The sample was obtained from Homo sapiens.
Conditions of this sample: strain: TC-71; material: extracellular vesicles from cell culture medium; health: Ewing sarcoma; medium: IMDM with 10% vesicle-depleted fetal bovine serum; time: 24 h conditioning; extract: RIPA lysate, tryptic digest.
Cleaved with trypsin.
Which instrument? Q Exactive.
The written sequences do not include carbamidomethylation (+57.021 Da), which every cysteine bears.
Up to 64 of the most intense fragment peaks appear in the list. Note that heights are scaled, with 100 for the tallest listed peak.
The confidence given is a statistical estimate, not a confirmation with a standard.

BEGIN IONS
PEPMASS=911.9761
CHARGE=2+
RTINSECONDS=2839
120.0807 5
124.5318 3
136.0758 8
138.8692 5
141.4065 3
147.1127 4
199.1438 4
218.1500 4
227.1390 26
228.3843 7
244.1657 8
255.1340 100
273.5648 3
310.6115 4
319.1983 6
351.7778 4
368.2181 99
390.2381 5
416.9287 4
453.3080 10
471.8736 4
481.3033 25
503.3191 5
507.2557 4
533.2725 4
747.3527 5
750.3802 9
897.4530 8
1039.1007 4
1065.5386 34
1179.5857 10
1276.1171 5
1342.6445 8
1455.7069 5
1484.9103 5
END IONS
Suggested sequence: (+26.02)-VELLYNPAFCSLATAK [0.90]
Modifications: an acetaldehyde adduct on the N-terminus; Monoisotopic mass: 1821.9335 Da; Explained intensity: 82%; Protein's organism: Bos taurus; Order not fixed by the main ion series: V1-E2, P7-A8, C10-S11
Interpreted peaks: 120.08 -> imm. F | 136.08 -> imm. Y | 147.11 -> y(1) | 218.15 -> y(2) | 227.14 -> a(2) | 255.13 -> b(2) | 319.20 -> y(3) | 368.22 -> b(3) | 390.24 -> y(4) | 453.31 -> a(4) | 481.30 -> b(4) | 503.32 -> y(5) | 533.27 -> y(10)++ | 750.38 -> y(7) | 897.45 -> y(8) | 1065.54 -> y(10) | 1179.59 -> y(11) | 1342.64 -> y(12)